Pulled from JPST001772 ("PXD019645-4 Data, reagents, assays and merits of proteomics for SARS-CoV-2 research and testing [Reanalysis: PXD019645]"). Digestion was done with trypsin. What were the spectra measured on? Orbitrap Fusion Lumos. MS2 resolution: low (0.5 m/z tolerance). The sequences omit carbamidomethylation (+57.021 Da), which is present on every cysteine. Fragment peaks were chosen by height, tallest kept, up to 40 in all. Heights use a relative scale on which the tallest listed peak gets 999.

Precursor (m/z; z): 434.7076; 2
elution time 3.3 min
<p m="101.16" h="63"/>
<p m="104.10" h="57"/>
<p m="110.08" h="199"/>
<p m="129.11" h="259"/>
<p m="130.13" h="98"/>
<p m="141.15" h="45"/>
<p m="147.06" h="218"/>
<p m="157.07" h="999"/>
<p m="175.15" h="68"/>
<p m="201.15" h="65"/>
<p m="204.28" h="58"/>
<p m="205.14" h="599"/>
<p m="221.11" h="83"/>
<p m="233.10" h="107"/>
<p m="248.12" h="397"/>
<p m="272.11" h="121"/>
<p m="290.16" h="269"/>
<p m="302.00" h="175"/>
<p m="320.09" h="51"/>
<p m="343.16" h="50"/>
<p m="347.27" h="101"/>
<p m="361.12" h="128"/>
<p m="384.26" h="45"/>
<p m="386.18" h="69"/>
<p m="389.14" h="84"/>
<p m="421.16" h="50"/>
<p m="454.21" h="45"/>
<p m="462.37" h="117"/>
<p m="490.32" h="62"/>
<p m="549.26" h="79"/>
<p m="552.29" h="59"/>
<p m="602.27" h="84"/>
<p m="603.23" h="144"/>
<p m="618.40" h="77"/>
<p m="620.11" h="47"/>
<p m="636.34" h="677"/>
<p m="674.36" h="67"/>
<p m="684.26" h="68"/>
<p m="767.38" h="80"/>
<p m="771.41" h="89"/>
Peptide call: TMSSDVTK
How sure: 0.99
Lower-ranked matches: none
Formula: C34H61N9O15S
Calculated mass: 867.4008 Da
Mass error: -0.2 ppm
Intensity explained: 53%
Bond coverage: 7 of 7
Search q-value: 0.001
Observed mass: 867.401 Da
Residues whose order the peaks leave open: none
Peak assignments: y1 (147.06), y2 (248.12), y3 (347.27), y4 (462.37), y5 (549.26), y6 (636.34), y7 (767.38), y7^2 (384.26), b2 (233.10), b3 (320.09), y1-H2O (129.11), y6-H2O (618.40), b3-H2O (302.00), b4-H2O (389.14), b6-H2O (603.23), a2 (205.14), imm M (104.10)